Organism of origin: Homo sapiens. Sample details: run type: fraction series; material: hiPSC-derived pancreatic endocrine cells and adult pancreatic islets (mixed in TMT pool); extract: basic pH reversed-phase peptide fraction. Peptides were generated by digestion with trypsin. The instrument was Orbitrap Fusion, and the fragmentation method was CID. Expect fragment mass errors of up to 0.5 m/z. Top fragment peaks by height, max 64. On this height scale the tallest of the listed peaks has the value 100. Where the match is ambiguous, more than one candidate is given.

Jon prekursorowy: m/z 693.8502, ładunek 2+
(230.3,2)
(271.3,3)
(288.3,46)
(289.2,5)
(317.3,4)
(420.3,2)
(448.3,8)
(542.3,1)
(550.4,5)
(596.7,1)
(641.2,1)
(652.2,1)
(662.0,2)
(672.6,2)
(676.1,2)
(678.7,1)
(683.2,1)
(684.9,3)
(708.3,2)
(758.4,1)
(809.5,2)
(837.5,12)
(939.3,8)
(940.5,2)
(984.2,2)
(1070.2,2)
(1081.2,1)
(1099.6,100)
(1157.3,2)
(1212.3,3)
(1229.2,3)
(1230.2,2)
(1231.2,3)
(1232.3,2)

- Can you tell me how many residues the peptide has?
  Length: 9 residues.

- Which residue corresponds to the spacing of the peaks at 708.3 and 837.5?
  The spacing of 129.2 matches glutamate (E), whose residue mass is 129.0.

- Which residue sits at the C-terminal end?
  Arginine (R)

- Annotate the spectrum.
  [(1099.6, "b(7)"), (288.3, "y(2)"), (837.5, "b(5)"), (939.3, "y(7)"), (448.3, "b(2)"), (550.4, "y(4)"), (317.3, "b(1)"), (684.9, "parent-H2O^2+"), (271.3, "y(2)-NH3"), (420.3, "a(2)"), (708.3, "b(4)"), (809.5, "a(5)"), (940.5, "y(7) isotope")]

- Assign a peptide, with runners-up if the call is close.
  1) [TMT6plex]-SMPYEFDIR: firm

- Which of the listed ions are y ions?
  y2, y4 and y7.

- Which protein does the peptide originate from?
  Extracellular sulfatase Sulf-2 (SULF2, Q8IWU5), residues 332 to 340.

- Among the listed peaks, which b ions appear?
  b1, b2, b4, b5 and b7.

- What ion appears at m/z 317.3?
  mz=317.3; ion=b(1); description=the first residue (S), charge 1+